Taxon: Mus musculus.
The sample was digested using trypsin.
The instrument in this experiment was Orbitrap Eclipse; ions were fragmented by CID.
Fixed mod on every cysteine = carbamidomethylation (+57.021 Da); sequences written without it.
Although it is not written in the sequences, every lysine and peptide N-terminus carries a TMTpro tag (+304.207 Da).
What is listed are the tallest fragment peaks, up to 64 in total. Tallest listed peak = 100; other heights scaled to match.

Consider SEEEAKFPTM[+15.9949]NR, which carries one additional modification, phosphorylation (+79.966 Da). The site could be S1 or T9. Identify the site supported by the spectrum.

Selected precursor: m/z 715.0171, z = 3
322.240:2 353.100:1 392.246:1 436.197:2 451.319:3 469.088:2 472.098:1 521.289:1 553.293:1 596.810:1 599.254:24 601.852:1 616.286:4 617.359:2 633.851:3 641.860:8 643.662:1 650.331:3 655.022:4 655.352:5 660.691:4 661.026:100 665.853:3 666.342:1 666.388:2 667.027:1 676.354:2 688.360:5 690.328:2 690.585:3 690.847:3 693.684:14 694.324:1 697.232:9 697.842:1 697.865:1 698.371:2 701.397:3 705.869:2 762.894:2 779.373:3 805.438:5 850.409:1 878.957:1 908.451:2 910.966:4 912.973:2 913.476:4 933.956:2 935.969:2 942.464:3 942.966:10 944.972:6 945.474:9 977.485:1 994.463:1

What is seen for b_6++ at 641.860, b_3 at 650.331 and b_4 at 779.373 fits T9 and does not fit S1. SEEEAKFPT[+79.9663]M[+15.9949]NR, with T9 as the site.

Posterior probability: 99%
Peak identities:
392.246: b_1
436.197: y_3
521.289: b_2
616.286: y_5-H3PO4
633.851: y_8-H3PO4++
641.860: b_6++
650.331: b_3
693.684: precursor-CH4SO+++
697.232: y_5-NH3
698.371: y_9-H3PO4++
762.894: y_10-H3PO4++
779.373: b_4
805.438: b_9-H3PO4++
850.409: b_5
878.957: b_10-H3PO4++
935.969: b_11-H3PO4++